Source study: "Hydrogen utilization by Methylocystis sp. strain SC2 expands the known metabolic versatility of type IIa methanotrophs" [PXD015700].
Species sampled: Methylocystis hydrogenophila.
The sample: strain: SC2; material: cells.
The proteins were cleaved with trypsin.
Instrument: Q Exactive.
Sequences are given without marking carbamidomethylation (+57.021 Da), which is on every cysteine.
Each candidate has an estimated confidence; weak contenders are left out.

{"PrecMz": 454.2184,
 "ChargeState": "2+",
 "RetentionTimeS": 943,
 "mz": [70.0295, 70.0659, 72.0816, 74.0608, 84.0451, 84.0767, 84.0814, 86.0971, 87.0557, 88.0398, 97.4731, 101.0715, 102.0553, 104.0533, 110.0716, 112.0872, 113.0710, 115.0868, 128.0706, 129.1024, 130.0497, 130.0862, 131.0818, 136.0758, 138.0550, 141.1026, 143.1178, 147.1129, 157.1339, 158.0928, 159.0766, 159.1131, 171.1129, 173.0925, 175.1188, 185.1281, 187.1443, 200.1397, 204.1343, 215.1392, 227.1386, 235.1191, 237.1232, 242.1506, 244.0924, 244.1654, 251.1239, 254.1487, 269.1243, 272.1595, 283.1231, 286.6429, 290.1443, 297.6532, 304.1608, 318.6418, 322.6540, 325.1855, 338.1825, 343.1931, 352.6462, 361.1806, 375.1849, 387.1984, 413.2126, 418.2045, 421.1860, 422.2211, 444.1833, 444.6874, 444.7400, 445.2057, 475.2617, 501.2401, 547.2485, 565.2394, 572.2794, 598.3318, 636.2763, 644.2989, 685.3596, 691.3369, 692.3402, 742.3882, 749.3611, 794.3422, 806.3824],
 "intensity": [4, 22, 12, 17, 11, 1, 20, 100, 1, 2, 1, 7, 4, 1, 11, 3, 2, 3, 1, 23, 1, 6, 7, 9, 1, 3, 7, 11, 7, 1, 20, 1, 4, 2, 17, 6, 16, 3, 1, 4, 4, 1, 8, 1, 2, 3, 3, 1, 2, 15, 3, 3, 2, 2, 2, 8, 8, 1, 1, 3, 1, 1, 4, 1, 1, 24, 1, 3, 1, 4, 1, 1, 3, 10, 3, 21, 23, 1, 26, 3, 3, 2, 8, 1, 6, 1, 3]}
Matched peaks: 175.1188 is y1, 290.1443 is y2, 361.1806 is y3, 418.2045 is y4, 565.2394 is y5, 283.1231 is y5^2, 636.2763 is y6, 318.6418 is y6^2, 749.3611 is y7, 375.1849 is y7^2, 806.3824 is y8, 159.0766 is b2, 272.1595 is b3, 343.1931 is b4, 547.2485 is b6, 158.0928 is y1-NH3, 501.2401 is y5-CH4SO, 251.1239 is y5-CH4SO^2, 572.2794 is y6-CH4SO, 286.6429 is y6-CH4SO^2, 685.3596 is y7-CH4SO, 742.3882 is y8-CH4SO, 254.1487 is b3-H2O, 325.1855 is b4-H2O, 74.0608 is a1, 131.0818 is a2, 244.1654 is a3, 422.2211 is precursor-CH4SO^2, 143.1178 is internal GL-CO, 157.1339 is internal LA-CO, 171.1129 is internal GL, 185.1281 is internal LA, 242.1506 is internal GLA, 244.0924 is internal GAD, 86.0971 is immonium L/I, 88.0398 is immonium D, 104.0533 is immonium M, 112.0872 is immonium R-NH3
Potential peptides:
* TGLAM[+15.9949]GADR (firm)
Modified residues: oxidation on M5
Molecular formula: C35H62N12O14S
Error: -0.7 ppm
Explained intensity: 61%
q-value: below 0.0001
Observed mass: 906.422 Da
Order not shown by the fragments: none